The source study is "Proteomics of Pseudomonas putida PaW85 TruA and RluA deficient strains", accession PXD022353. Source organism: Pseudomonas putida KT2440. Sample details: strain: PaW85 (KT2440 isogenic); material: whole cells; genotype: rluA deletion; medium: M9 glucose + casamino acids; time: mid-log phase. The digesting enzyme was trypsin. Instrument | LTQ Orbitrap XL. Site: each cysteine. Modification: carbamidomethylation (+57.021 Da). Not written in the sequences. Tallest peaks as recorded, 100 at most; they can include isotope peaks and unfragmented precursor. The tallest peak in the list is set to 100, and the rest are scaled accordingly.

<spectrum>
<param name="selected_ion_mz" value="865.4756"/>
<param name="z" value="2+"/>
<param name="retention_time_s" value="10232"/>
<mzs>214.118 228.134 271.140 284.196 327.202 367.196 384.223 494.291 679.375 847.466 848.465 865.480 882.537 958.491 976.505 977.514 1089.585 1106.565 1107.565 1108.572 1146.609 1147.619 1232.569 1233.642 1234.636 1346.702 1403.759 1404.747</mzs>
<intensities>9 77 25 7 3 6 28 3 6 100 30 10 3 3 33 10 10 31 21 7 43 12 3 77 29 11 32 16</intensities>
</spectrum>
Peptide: INVGLSGLEPAGQYALK, 85%; alternatively LNVGLSGLEPAGQYALK, 15%
Leucine and isoleucine cannot be told apart here.
Calculated mass: 1728.9410 Da | Matched intensity: 85% | Cleavages seen: 10 of 16 | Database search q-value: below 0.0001 | From protein: Gamma-butyrobetaine hydroxylase-like N-terminal domain-containing protein (PP_5002, Q88D26) | Protein positions: 56-72 | Taxon: Pseudomonas putida | Observed mass: 1728.937 Da
Assigned peaks for the first candidate:
494.291	y4
679.375	y6
847.466	y8
976.505	y9
1089.585	y10
1146.609	y11
1233.642	y12
1403.759	y14
228.134	b2
327.202	b3
384.223	b4
958.491	y9-H2O
367.196	b4-NH3
865.480	precursor^2
214.118	internal-NV
271.140	internal-NVG
848.465	y8 iso1
977.514	y9 iso1
1147.619	y11 iso1
1234.636	y12 iso1